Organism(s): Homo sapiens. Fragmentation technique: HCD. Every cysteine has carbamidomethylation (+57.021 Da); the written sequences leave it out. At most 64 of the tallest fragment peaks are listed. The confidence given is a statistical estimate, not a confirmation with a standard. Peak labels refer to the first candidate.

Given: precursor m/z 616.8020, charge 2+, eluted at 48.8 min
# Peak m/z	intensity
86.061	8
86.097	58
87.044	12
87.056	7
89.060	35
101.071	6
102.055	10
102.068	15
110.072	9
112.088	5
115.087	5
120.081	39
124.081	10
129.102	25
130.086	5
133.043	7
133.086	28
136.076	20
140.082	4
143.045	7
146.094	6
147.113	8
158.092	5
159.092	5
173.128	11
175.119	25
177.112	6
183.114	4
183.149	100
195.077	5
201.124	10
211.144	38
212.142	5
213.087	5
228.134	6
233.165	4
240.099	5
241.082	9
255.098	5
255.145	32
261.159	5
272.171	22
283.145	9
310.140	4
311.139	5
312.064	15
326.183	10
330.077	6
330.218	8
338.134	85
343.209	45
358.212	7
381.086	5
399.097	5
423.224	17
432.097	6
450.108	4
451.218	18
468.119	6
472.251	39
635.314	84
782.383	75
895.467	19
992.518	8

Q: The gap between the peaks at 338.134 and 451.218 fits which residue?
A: Gap: 113.084 | Match: leucine or isoleucine (L/I) | Residue mass: 113.084

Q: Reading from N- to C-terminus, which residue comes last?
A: Residue: arginine (R).

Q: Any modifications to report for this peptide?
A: Yes, it has cyclisation to pyroglutamate on the N-terminus.

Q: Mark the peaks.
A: 175.119: y1, 272.171: y2, 343.209: y3, 472.251: y4, 635.314: y5, 782.383: y6, 895.467: y7, 992.518: y8, 241.082: b2, 338.134: b3, 451.218: b4, 158.092: y1-NH3, 255.145: y2-NH3, 326.183: y3-NH3, 213.087: a2, 310.140: a3, 423.224: a4, 183.149: int PL-CO, 211.144: int PL, 233.165: int LF-CO, 261.159: int LF, 283.145: int FY-CO, 311.139: int FY, 358.212: int PLF, 86.097: Imm-L/I, 101.071: Imm-Q, 102.055: Imm-E, 112.088: Imm-R-NH3, 120.081: Imm-F, 136.076: Imm-Y

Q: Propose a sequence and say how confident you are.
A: [Gln->pyro-Glu]-QEPLFYEAPR
Probability correct: 99%

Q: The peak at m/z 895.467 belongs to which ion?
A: m/z 895.467 = y7; the last 7 residues (LFYEAPR), charge 1+.